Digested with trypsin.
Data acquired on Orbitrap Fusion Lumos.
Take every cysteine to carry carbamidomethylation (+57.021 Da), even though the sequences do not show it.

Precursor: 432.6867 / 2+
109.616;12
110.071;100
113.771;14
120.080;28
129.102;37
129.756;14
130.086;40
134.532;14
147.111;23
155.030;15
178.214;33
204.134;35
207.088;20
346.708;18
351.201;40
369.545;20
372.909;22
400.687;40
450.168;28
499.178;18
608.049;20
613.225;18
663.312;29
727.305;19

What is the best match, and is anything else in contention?
1) HNM(ox)DFGK	confident, 99%

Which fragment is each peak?
110.071 → H immonium
130.086 → y1-17
351.201 → y3
400.687 → prec-64^2
129.102 → y1-18
204.134 → y2
663.312 → y6-64
120.080 → F immonium
147.111 → y1
727.305 → y6